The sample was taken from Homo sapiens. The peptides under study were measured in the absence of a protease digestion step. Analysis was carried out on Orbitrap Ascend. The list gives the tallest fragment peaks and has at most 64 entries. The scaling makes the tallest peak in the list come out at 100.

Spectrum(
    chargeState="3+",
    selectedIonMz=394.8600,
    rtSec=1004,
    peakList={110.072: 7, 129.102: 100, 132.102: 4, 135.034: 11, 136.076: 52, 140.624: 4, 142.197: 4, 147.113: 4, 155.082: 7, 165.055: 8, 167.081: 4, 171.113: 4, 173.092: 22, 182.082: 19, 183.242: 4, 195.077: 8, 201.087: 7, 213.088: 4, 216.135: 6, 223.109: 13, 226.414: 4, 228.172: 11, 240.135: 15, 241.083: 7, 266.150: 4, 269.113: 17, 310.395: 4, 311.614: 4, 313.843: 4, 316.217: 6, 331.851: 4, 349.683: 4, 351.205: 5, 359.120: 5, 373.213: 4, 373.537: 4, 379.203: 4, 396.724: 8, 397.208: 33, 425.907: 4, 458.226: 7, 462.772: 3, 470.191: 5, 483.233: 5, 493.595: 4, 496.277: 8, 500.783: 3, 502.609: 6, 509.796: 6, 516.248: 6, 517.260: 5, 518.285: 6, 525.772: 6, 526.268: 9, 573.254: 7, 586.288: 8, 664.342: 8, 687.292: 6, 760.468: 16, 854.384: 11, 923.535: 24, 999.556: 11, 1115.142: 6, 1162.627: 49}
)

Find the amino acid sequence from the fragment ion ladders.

The precursor appears at m/z 394.8600 with charge 3+; its neutral mass is 1181.558 Da.

y series | from C-terminus | start H2O + H+ (19.018):
y1 182.082: +163.064 = Y
y2 269.113: +87.031 = S
y3 397.208: +128.095 = K
y4 496.277: +99.069 = V
y(n) 854.384: +358.107 = residues not identified by this step
The last y ion falls 328.18 short of MH+, which corresponds to residues not identified by this step

From a start of one proton (1.007), the b ions read from the N-terminal end:
b2 201.087: +200.080 = a gap that may be A + E, or C + P (this step gives no order)
b4 458.226: +257.139 = a gap that may be E + K, or R + T (this step gives no order)
b5 573.254: +115.028 = D
b6 687.292: +114.038 = N

Across the two ladders, b 201.087 to the complement of y 854.384: 128.10 = K
Across the two ladders, b 458.226 to the complement of y 854.384: 129.04 = E

Combined: [200.080]KEDNVKSY. These steps give only the mass of each gap.

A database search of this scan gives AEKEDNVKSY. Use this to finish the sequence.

200.080 = AE (calculated 200.080)
Peptide mass: 1181.556 Da (calculated).

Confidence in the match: 99%
Matched peaks:
- imm(Y), 136.076
- a_2, 173.092
- y_1, 182.082
- b_2, 201.087
- y_2, 269.113
- int. EDN, 359.120
- y_3-H2O, 379.203
- y_3, 397.208
- b_4, 458.226
- y_8-NH3^2, 483.233
- y_4, 496.277
- b_5, 573.254
- b_6, 687.292
- y_7, 854.384